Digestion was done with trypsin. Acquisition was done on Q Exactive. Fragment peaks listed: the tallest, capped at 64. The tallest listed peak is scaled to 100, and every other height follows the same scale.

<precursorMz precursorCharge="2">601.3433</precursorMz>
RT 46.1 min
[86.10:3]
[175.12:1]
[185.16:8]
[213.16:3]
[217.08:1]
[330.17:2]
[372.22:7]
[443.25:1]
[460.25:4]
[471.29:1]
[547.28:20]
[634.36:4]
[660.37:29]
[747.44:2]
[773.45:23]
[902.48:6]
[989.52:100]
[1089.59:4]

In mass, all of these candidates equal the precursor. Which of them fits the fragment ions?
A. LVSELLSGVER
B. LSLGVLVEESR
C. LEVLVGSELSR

LVSELLSGVER, option A. Matches (b and y ions) = 7 for A, 1 for B and 1 for C.

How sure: very high
Peak annotations: 989.52 [y9], 660.37 [y6], 773.45 [y7], 547.28 [y5], 185.16 [a2], 460.25 [y4], 213.16 [b2], 86.10 [Imm-L/I], 330.17 [int(SEL)], 217.08 [int(SE)], 443.25 [int(SELL)], 175.12 [y1]